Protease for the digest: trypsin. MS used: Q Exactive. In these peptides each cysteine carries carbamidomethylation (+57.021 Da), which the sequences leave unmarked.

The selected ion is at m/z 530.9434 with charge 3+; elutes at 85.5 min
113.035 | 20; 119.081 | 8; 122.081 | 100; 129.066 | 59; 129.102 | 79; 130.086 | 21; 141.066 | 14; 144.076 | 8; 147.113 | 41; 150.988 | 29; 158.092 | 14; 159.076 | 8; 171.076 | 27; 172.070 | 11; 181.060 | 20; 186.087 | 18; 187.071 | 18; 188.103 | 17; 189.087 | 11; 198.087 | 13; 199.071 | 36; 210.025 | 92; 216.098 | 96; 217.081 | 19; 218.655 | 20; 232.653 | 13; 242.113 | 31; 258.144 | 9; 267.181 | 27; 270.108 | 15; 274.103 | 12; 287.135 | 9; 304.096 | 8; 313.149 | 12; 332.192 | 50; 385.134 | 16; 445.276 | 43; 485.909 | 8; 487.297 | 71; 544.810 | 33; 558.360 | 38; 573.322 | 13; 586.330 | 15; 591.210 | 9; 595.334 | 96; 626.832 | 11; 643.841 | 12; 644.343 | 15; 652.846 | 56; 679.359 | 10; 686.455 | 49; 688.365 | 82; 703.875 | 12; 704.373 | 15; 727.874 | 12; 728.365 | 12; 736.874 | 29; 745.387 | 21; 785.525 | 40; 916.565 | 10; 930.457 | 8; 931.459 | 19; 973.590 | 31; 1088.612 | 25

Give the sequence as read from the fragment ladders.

The precursor is at m/z 530.9434, its charge is 3+, and its neutral mass is 1589.808 Da.

y series from the C-terminal end, starting value H2O + H+ (19.018):
y1 147.113: +128.095 = K
y3 332.192: +185.079 = perhaps A + N, or G + Q (order unknown)
y4 445.276: +113.084 = L/I
y5 558.360: +113.084 = L/I
y6 686.455: +128.095 = K
y7 785.525: +99.070 = V
y8 916.565: +131.040 = M
y9 973.590: +57.025 = G
y10 1088.612: +115.022 = D
Last y ion to whole peptide (MH+): 502.20 = a gap, not read here

b ions read from the N-terminal end; the starting point is a proton (1.007):
b2 216.098: +215.091 = perhaps N + T, or Q + S (order unknown)
b3 287.135: +71.037 = A

b 287.135 plus y 1088.612 differs from the neutral mass plus two protons by 216.08 = perhaps D + T, or E + S (order unknown)

That gives <215.091>A<216.08>DGMVKLL<185.079>K; these steps do not settle the rest. Any L could be I.

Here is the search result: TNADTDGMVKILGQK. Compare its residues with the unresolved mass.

215.091 Da is TN, whose residues add up to 215.091.
216.08 Da is DT, whose residues add up to 216.075.
185.079 Da is GQ, whose residues add up to 185.080.
Whole peptide: calculated 1589.808 Da, measured 1589.808.

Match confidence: 99%
Marked peaks:
| m/z | ion |
|---|---|
| 129.10 | y1-H2O |
| 130.09 | y1-NH3 |
| 147.11 | y1 |
| 158.09 | internal NA-CO |
| 159.08 | internal AD-CO |
| 186.09 | internal NA |
| 187.07 | internal AD |
| 188.10 | a2 |
| 189.09 | internal DT-CO |
| 198.09 | b2-H2O |
| 199.07 | b2-NH3 |
| 216.10 | b2 |
| 217.08 | internal DT |
| 258.14 | y2-NH3 |
| 270.11 | b3-NH3 |
| 274.10 | internal TDG |
| 287.14 | b3 |
| 304.10 | internal DGM |
| 332.19 | y3 |
| 385.13 | b4-NH3 |
| 445.28 | y4 |
| 487.30 | y9++ |
| 544.81 | y10++ |
| 558.36 | y5 |
| 586.33 | y11-H2O++ |
| 595.33 | y11++ |
| 643.84 | y12-H2O++ |
| 644.34 | y12-H2O++ M+1 |
| 652.85 | y12++ |
| 679.36 | y13-H2O++ |
| 686.46 | y6 |
| 688.37 | y13++ |
| 736.87 | y14-NH3++ |
| 745.39 | y14++ |
| 785.53 | y7 |
| 916.57 | y8 |
| 973.59 | y9 |
| 1088.61 | y10 |